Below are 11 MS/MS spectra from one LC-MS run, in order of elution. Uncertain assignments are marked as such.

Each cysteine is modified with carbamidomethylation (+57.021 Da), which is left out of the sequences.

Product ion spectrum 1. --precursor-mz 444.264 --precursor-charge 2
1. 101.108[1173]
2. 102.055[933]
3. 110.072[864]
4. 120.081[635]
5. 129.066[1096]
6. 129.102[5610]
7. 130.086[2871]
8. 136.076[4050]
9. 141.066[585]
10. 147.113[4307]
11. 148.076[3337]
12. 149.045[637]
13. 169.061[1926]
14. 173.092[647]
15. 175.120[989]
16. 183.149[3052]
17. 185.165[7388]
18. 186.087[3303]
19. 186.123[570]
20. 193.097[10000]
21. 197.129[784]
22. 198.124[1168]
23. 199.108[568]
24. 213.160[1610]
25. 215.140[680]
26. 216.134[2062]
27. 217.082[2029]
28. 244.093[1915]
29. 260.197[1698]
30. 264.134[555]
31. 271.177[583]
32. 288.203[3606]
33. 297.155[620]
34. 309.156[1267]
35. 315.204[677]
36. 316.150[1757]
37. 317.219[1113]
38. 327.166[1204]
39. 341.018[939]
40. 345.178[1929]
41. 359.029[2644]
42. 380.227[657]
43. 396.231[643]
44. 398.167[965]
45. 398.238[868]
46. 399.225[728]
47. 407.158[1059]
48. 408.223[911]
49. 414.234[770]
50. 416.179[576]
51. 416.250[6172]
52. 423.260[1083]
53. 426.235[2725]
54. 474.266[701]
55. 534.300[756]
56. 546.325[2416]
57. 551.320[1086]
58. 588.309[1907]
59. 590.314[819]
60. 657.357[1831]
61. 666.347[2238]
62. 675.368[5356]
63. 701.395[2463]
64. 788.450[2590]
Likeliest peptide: VLETGAGIK
Estimated probability: 95%
Formula: C39H70N10O13 | Cleavages seen: 6 of 8 | Protein: Hemolin (A0A8R2M820)
Annotation: [(101.108, "immonium K"), (102.055, "immonium E"), (129.102, "y1-H2O"), (130.086, "y1-NH3"), (147.113, "y1"), (185.165, "a2"), (186.087, "internal-GAG"), (213.160, "b2"), (260.197, "y2"), (317.219, "y3"), (546.325, "y6"), (657.357, "y7-H2O"), (675.368, "y7"), (788.450, "y8")]

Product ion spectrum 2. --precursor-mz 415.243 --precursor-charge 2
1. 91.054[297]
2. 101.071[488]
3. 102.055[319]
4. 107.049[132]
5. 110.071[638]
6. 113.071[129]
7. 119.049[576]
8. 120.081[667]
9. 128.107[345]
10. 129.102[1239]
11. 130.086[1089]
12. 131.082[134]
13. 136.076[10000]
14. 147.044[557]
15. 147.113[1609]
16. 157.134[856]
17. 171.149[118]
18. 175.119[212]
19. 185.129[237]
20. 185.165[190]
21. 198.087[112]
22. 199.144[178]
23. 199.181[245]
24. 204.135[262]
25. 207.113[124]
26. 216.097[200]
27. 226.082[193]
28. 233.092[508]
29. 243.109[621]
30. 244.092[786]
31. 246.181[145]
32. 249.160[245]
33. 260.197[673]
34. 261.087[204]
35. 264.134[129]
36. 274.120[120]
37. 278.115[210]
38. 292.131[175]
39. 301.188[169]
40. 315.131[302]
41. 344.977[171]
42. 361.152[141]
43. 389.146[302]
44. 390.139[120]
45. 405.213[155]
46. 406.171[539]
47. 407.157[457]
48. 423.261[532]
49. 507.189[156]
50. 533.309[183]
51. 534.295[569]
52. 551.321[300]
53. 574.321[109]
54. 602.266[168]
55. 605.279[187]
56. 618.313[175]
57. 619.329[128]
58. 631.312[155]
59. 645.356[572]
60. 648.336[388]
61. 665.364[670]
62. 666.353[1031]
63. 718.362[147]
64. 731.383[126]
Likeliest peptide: ALEQQIK
Estimated probability: 30%
Other candidates: ALADQIAK (5%)
Annotation for the leading candidate: [(101.071, "immonium Q"), (102.055, "immonium E"), (129.102, "y1-H2O"), (130.086, "y1-NH3"), (147.113, "y1"), (157.134, "a2"), (185.129, "b2"), (260.197, "y2"), (645.356, "y5"), (665.364, "b6-H2O"), (666.353, "b6-NH3")]

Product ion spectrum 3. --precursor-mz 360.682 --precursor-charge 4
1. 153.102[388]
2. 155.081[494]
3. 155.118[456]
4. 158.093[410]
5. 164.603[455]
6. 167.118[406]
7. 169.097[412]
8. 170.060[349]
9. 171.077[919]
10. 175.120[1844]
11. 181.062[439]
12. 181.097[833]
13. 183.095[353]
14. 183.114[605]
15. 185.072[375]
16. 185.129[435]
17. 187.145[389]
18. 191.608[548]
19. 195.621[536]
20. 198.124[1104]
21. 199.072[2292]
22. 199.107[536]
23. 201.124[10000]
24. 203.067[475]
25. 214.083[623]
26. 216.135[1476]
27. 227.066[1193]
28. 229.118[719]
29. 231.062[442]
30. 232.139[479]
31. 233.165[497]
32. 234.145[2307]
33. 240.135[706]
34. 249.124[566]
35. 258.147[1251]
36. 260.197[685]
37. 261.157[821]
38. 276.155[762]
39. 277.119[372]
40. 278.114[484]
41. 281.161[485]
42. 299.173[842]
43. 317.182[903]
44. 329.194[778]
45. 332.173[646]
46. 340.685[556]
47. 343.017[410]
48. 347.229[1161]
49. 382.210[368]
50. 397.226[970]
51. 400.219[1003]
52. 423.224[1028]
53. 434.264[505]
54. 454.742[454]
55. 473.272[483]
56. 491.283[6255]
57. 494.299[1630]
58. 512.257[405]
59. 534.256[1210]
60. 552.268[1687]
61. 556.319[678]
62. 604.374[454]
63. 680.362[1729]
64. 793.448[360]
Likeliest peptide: not identified

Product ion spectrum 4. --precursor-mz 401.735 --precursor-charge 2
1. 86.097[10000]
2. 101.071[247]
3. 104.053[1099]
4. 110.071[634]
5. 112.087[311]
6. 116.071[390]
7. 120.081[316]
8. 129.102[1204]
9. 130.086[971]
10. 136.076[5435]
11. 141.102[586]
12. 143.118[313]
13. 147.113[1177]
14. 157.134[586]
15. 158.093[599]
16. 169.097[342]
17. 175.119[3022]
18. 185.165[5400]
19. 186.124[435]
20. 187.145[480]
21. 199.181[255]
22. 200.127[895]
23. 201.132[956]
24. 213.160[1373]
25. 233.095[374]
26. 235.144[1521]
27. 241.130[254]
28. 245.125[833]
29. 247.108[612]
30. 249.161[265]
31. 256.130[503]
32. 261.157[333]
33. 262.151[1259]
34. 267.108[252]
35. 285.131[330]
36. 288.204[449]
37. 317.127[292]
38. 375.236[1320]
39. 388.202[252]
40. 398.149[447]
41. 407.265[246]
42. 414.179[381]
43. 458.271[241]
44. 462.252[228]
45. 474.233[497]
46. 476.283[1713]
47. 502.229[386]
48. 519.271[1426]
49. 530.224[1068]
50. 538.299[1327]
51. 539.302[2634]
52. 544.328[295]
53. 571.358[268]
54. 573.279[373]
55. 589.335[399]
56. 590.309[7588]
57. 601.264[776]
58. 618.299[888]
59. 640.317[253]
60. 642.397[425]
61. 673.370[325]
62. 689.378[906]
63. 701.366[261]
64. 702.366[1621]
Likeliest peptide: LVAGGMVR
Estimated probability: 85%
Formula: C34H63N11O9S | Cleavages seen: 5 of 7 | Protein: Exportin-2 (A0A8R2ANK0)
Annotation: [(86.097, "immonium L/I"), (104.053, "immonium M"), (112.087, "immonium R-NH3"), (158.093, "y1-NH3"), (175.119, "y1"), (185.165, "a2"), (213.160, "b2"), (317.127, "internal-AGGM"), (388.202, "y3-NH3"), (462.252, "y4"), (519.271, "y5"), (573.279, "y6-NH3"), (590.309, "y6"), (689.378, "y7")]

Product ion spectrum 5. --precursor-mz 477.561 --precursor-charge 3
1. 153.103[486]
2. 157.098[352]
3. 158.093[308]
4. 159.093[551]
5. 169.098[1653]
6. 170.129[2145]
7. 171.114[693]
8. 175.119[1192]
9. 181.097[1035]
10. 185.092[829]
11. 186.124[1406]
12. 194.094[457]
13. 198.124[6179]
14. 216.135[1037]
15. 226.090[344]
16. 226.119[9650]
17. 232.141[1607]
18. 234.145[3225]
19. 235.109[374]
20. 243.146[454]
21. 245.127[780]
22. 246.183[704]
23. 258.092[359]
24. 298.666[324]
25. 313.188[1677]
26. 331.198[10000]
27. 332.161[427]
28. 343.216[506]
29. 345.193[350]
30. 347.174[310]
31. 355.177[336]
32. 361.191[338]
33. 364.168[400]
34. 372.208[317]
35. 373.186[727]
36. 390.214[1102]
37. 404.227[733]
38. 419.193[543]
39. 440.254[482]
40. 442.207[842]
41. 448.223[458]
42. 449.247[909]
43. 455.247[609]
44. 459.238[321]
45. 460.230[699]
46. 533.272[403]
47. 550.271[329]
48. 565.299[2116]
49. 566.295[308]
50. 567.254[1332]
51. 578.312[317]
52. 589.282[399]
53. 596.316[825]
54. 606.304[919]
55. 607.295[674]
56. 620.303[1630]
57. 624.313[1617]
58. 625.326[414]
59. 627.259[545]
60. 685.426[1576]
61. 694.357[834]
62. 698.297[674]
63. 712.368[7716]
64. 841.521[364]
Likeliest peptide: unidentified

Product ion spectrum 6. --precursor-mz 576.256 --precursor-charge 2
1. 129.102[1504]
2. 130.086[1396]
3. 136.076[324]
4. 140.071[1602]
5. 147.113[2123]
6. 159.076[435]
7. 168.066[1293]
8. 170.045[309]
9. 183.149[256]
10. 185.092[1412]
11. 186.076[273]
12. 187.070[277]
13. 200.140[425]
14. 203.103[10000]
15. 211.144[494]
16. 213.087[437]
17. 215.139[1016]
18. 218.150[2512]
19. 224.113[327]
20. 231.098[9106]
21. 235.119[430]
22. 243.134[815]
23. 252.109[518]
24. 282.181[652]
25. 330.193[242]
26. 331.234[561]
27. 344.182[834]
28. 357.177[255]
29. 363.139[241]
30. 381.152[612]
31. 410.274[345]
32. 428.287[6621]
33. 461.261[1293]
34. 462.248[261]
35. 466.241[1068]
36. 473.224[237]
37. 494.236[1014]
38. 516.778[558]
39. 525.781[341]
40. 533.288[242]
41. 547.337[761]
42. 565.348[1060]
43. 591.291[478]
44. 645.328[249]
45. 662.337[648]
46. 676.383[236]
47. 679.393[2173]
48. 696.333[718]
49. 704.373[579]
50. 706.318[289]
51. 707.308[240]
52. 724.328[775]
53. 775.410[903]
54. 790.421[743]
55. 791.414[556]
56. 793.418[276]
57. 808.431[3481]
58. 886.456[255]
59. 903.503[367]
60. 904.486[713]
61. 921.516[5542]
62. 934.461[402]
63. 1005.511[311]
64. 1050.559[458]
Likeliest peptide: unknown

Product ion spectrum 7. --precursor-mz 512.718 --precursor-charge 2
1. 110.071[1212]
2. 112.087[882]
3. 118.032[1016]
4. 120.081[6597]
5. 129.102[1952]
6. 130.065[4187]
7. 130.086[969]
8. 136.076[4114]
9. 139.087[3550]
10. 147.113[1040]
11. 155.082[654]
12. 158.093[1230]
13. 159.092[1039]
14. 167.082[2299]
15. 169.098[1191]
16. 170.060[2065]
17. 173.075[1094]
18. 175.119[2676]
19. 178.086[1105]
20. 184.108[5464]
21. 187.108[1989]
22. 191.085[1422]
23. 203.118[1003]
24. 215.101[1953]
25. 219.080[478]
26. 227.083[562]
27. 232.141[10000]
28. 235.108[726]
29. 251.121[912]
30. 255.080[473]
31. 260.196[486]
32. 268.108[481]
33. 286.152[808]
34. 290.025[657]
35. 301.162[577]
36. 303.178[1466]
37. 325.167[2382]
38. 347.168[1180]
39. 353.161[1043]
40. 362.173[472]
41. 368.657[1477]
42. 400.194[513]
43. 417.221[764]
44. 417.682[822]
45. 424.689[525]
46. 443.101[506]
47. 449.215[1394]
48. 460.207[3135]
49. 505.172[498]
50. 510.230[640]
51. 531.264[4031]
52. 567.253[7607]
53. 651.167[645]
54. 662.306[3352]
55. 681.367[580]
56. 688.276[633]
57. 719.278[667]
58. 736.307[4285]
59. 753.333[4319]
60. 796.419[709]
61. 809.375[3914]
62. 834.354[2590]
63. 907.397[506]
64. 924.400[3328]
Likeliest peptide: no peptide assigned

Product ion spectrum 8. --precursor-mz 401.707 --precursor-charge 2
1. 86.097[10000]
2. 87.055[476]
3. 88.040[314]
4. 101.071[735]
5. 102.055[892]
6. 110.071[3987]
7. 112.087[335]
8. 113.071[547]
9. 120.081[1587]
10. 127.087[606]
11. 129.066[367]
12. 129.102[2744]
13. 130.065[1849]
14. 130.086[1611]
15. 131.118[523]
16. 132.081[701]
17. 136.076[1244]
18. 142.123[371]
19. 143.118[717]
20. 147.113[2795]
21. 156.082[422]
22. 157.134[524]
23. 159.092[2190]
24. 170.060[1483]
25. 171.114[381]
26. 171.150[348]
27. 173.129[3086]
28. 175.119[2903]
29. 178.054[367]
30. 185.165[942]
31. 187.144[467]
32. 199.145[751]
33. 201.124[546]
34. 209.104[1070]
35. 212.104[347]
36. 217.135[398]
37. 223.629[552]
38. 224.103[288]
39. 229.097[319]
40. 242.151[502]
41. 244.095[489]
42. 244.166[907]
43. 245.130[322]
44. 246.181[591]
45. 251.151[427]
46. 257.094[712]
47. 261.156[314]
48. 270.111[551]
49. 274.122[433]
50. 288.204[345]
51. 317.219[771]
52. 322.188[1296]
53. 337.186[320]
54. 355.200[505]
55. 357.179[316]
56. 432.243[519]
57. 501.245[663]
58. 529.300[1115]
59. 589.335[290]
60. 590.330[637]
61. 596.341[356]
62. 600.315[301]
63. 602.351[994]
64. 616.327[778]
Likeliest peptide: WSPDGLK
Estimated probability: 90%
Formula: C37H55N9O11 | Cleavages seen: 5 of 6
Annotation: [(86.097, "immonium L/I"), (88.040, "immonium D"), (129.102, "y1-H2O"), (130.086, "y1-NH3"), (147.113, "y1"), (159.092, "immonium W"), (270.111, "internal-PDG"), (274.122, "b2"), (317.219, "y3"), (432.243, "y4"), (529.300, "y5"), (616.327, "y6")]

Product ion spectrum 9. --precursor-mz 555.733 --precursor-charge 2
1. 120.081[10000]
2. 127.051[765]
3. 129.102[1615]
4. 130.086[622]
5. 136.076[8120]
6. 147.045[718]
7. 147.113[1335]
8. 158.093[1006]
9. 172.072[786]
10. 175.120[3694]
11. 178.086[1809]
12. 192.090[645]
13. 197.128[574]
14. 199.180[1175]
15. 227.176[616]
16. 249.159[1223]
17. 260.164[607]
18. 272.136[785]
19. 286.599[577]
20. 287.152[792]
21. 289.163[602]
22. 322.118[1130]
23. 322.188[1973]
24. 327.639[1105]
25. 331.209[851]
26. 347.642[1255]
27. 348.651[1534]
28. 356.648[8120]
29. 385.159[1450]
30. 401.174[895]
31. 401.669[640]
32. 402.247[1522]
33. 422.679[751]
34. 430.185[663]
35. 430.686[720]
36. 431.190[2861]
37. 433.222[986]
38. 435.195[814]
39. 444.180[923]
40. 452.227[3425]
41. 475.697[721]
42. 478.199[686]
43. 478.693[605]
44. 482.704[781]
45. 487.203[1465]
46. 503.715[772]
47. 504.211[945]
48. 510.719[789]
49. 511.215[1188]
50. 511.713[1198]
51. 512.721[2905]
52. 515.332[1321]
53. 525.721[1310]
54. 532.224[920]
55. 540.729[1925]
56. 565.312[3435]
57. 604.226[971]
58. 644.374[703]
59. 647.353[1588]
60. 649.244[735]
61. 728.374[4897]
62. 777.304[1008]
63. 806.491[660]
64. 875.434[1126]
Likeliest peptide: unidentified

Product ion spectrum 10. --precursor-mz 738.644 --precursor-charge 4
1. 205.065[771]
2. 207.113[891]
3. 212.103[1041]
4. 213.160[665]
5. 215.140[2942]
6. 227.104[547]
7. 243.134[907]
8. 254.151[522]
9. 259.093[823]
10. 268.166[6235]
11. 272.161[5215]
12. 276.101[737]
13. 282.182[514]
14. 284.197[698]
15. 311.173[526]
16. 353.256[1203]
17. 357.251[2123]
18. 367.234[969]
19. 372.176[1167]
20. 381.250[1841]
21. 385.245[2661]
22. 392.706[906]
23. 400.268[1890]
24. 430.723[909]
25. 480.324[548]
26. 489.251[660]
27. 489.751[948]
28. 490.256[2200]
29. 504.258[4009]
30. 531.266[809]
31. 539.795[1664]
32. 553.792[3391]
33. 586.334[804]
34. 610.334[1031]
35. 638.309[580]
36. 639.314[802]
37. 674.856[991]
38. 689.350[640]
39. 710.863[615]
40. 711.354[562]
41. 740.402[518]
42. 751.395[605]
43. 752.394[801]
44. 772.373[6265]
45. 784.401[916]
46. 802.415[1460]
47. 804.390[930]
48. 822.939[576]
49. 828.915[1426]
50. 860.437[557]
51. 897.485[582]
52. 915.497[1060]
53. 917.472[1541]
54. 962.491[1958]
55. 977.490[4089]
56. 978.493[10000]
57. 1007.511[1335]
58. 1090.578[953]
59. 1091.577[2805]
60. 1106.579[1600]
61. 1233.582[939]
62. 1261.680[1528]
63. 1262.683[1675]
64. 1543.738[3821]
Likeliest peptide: no peptide assigned
Some peaks fit a peptide that may have been co-isolated: TLGILPEIGFQMR, charge 2, m/z 737.91; its peaks: b2 215.140, b3 272.161, b4 385.245, y5 638.309, y6 751.395, y8 977.490, y9 1090.578

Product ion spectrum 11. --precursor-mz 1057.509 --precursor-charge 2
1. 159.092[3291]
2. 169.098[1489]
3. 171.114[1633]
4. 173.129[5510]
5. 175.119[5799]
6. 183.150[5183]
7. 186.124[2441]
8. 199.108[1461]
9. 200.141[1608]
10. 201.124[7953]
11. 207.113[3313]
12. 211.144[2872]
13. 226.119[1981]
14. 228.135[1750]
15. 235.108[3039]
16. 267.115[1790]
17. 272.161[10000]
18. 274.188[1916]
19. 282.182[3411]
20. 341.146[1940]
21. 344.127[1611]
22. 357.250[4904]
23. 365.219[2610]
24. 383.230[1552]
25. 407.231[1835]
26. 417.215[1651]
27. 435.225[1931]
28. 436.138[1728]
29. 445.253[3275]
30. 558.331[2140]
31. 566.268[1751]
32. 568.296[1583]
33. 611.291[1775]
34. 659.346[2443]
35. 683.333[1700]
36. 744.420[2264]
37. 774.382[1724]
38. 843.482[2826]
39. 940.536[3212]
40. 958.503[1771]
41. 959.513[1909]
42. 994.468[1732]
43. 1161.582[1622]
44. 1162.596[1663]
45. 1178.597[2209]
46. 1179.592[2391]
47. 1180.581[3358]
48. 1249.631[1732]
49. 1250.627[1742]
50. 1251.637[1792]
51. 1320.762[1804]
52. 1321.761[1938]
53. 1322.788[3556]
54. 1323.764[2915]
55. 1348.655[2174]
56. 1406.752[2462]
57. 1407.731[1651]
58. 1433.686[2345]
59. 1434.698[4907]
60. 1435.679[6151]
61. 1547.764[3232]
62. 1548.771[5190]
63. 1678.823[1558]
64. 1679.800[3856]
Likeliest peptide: unassigned

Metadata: Biological source: Bombyx mori. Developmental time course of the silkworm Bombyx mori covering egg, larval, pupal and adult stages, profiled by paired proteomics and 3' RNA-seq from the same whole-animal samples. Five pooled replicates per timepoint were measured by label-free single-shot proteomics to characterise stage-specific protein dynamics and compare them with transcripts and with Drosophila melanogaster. Sample details: material: whole animal; time: egg, freshly laid (white); stage: egg. Proteins were cut into peptides with trypsin. The spectra come from Orbitrap Exploris 480, and fragmentation was by HCD.